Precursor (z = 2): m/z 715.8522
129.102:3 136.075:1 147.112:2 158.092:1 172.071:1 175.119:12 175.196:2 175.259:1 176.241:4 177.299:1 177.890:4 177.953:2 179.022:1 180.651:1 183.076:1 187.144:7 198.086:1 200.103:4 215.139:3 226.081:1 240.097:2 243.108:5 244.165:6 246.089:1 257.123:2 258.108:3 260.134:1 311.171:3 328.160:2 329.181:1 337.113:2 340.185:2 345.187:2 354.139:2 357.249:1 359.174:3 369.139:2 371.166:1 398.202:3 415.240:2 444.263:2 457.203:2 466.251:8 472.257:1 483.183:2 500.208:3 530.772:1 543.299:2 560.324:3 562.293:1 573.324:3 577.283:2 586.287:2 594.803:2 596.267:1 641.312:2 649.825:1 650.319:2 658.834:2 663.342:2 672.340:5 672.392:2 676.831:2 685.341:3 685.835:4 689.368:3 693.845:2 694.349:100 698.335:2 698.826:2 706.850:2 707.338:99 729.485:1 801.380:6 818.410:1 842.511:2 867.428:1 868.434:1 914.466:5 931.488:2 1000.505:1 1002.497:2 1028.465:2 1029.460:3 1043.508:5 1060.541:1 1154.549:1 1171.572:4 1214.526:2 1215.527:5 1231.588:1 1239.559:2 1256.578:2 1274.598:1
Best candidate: [Carbamyl]-AQQELEEQTRR - 80%
Annotation: 158.092 -> y1-NH3, 175.119 -> y1, 226.081 -> b2-NH3, 240.097 -> internal QE-H2O, 243.108 -> b2, 257.123 -> internal QQ, 258.108 -> internal QE, 345.187 -> y5++, 354.139 -> b3-NH3, 371.166 -> b3, 415.240 -> y3-NH3, 466.251 -> y7++, 483.183 -> b4-NH3, 500.208 -> b4, 530.772 -> y8++, 543.299 -> y4-NH3, 560.324 -> y4, 586.287 -> y9-NH3++, 594.803 -> y9++, 596.267 -> b5-NH3, 649.825 -> y10-H2O++, 650.319 -> y10-NH3++, 658.834 -> y10++, 672.340 -> y5-NH3, 689.368 -> y5, 706.850 -> precursor-H2O++, 707.338 -> precursor-NH3++, 801.380 -> y6-NH3, 818.410 -> y6, 914.466 -> y7-NH3, 931.488 -> y7, 1043.508 -> y8-NH3, 1060.541 -> y8, 1171.572 -> y9-NH3, 1239.559 -> b10-NH3, 1256.578 -> b10

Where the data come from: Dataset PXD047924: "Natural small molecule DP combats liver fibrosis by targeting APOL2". Organism: Homo sapiens. Recorded for this sample: strain: LX-2; material: hepatic stellate cells (live-cell labeling); comparison: 20 µM DP-PT probe versus 20 µM DP-PT probe plus 100 µM DP. Digestion of the proteins employed trypsin. These are HCD spectra acquired on Q Exactive.